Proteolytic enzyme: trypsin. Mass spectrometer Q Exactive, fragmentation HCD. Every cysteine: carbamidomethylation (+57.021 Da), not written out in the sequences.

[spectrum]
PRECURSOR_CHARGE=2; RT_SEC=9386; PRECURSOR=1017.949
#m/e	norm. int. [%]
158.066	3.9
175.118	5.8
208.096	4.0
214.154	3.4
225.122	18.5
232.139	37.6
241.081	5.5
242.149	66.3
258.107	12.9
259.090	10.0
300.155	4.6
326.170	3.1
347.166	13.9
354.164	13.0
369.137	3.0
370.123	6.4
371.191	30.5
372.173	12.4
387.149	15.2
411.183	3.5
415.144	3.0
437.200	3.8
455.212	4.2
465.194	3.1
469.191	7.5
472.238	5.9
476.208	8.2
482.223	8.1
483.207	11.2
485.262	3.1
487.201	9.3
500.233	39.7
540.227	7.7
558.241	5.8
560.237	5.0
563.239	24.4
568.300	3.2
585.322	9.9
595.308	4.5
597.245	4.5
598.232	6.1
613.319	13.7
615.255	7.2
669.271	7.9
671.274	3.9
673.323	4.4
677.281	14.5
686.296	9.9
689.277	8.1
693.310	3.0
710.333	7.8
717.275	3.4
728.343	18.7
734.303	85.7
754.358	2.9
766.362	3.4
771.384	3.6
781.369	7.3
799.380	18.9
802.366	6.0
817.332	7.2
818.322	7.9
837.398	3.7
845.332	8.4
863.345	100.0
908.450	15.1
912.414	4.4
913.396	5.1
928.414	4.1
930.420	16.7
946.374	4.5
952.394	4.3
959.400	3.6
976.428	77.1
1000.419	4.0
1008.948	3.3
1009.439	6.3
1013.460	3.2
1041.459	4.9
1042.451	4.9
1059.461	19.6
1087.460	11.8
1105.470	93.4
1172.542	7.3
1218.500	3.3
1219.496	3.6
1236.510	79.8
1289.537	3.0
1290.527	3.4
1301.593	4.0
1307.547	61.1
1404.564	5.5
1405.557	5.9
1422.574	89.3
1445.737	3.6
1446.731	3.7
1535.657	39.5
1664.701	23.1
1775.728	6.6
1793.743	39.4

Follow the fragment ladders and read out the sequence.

A neutral mass of 2033.883 Da follows from the precursor at m/z 1017.949 with charge 2+.

The y ladder begins at 19.018 (water plus a proton) and is read from the C-terminus:
y1 175.118: +156.100 = R
y2 232.139: +57.021 = G
y3 347.166: +115.027 = D
y4 476.208: +129.042 = E
y5 563.239: +87.031 = S
y6 677.281: +114.042 = N
y7 734.303: +57.022 = G
y8 863.345: +129.042 = E
y9 976.428: +113.083 = L/I
y10 1105.470: +129.042 = E
y11 1236.510: +131.040 = M
y12 1307.547: +71.037 = A
y13 1422.574: +115.027 = D
y14 1535.657: +113.083 = L/I
y15 1664.701: +129.044 = E
y16 1793.743: +129.042 = E
Delta mass, final y ion to intact peptide (MH+): 241.15 = tentatively L/I + Q, order unknown

b series, N-terminal end first, starting from the mass of a proton (1.007):
b2 242.149: +241.142 = tentatively L/I + Q, order unknown
b3 371.191: +129.042 = E
b4 500.233: +129.042 = E
b5 613.319: +113.086 = L/I
b6 728.343: +115.024 = D
b7 799.380: +71.037 = A
b8 930.420: +131.040 = M
b9 1059.461: +129.041 = E
b10 1172.542: +113.081 = L/I
b11 1301.593: +129.051 = E

What the steps support is {241.142}EELDAMELEGNSEDGR; they leave the rest open. Read L as L or I.

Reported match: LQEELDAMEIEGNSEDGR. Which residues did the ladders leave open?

The gap of 241.142 is LQ, calculated 241.143.
The peptide's calculated mass is 2033.885 Da.

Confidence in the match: 0.99
Peak annotations: 175.118 y1, 214.154 a2, 225.122 b2-NH3, 232.139 y2, 241.081 internal-EE-H2O, 242.149 b2, 258.107 internal-QE, 259.090 internal-EE, 300.155 internal-LDA, 347.166 y3, 354.164 b3-NH3, 369.137 internal-QEE-H2O, 371.191 b3, 372.173 internal-EEL, 387.149 internal-QEE, 472.238 a4, 476.208 y4, 482.223 b4-H2O, 483.207 b4-NH3, 487.201 internal-EELD, 500.233 b4, 563.239 y5, 585.322 a5, 595.308 b5-H2O, 613.319 b5, 677.281 y6, 710.333 b6-H2O, 717.275 y7-NH3, 728.343 b6, 734.303 y7, 771.384 a7, 781.369 b7-H2O, 799.380 b7, 845.332 y8-H2O, 863.345 y8, 912.414 b8-H2O, 913.396 b8-NH3, 930.420 b8, 952.394 y17-H2O²⁺, 959.400 y9-NH3, 976.428 y9, 1008.948 precursor-H2O²⁺, 1009.439 precursor-NH3²⁺, 1041.459 b9-H2O, 1059.461 b9, 1087.460 y10-H2O, 1105.470 y10, 1172.542 b10, 1218.500 y11-H2O, 1219.496 y11-H2O iso1, 1236.510 y11, 1289.537 y12-H2O, 1290.527 y12-NH3, 1301.593 b11, 1307.547 y12, 1404.564 y13-H2O, 1405.557 y13-NH3, 1422.574 y13, 1535.657 y14, 1664.701 y15, 1775.728 y16-H2O, 1793.743 y16